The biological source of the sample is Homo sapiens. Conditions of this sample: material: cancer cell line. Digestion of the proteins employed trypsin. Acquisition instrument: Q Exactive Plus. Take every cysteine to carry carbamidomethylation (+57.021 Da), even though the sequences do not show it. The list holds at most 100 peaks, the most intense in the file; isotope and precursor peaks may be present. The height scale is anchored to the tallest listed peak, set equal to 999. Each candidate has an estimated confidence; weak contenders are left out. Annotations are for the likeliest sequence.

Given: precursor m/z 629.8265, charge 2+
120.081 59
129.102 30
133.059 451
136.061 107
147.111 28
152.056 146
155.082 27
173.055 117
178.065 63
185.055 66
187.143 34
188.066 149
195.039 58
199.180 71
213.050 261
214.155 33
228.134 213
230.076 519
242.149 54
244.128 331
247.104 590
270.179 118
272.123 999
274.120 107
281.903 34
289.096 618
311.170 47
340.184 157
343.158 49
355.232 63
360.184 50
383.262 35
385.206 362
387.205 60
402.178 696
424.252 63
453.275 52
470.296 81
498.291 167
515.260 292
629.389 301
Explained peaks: 133.059 -> y1; 247.104 -> y2; 360.184 -> y3; 173.055 -> b2; 272.123 -> b3; 385.206 -> b4; 498.291 -> b5; 230.076 -> y2-NH3; 343.158 -> y3-NH3; 244.128 -> a3; 470.296 -> a5; 214.155 -> int. QL-CO; 228.134 -> int. LN; 242.149 -> int. QL; 270.179 -> int. GVL; 274.120 -> int. LC; 289.096 -> int. CQ; 355.232 -> int. QLL; 383.262 -> int. GVLL; 387.205 -> int. LLC; 402.178 -> int. LCQ; 515.260 -> int. LLCQ
Possible identities: {"DGVLLCQLLNN": "99%"}
PTMs: only the fixed ones
Formula: C53H91N15O18S
Calculated mass: 1257.6387 Da
Mass error: -0.2 ppm
Share of listed intensity explained: 77%
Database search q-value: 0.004
Observed mass: 1257.638 Da